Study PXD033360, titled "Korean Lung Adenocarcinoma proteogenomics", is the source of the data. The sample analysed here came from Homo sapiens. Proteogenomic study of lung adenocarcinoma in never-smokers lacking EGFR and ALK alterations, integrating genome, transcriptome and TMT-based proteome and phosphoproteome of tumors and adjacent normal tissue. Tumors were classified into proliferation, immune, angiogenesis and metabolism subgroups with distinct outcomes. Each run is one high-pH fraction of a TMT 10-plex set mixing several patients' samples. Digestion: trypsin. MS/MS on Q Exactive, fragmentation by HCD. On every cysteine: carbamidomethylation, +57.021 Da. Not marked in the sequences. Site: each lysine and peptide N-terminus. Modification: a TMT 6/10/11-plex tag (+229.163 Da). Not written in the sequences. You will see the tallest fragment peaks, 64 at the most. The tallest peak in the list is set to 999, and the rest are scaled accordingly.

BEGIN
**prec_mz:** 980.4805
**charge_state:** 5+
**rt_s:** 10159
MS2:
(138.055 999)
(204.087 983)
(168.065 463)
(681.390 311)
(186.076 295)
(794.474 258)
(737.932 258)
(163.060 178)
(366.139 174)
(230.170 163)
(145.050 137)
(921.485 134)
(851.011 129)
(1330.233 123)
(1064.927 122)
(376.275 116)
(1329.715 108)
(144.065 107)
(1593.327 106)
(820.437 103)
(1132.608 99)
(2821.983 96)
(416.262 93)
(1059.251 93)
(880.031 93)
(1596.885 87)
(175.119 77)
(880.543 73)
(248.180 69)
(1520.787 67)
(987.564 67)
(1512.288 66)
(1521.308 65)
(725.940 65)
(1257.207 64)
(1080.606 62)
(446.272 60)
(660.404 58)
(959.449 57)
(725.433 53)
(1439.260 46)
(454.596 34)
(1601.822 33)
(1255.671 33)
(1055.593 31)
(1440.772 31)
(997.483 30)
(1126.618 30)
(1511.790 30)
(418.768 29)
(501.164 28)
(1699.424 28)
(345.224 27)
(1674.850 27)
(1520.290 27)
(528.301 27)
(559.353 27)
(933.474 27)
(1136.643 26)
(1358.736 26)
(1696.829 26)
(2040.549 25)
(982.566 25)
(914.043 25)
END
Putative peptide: LSLHRPALEDLLLGSEAN(HexNAc6Hex3)LTCTLTGLR via the M+1 peak [very likely]
PTMs: an N-glycan of composition HexNAc6Hex3 on N18
Formula: C202[13C]4H347N44[15N]O88S
Explained intensity: 69%
Backbone bonds with an ion: 13 of 26
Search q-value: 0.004
Observed mass: 4897.366 Da (M+1 peak)
Annotated peaks:
* 138.055 = ox HexNAc fragment
* 144.065 = ox HexNAc fragment
* 168.065 = ox HexNAc-2H2O
* 175.119 = y1+
* 186.076 = ox HexNAc-H2O
* 204.087 = ox HexNAc
* 230.170 = intact tag
* 345.224 = y3+
* 366.139 = ox HexHexNAc
* 418.768 = b5++
* 446.272 = y4+
* 454.596 = b10+++
* 559.353 = y5+
* 660.404 = y6+
* 681.390 = b10++
* 737.932 = b11++
* 794.474 = b12++
* 820.437 = y7+
* 851.011 = b13++
* 914.043 = b15-H2O++
* 921.485 = y8+
* 987.564 = b16++
* 1064.927 = Y0+++
* 1132.608 = Y1+++
* 1136.643 = b19++
* 1596.885 = Y0++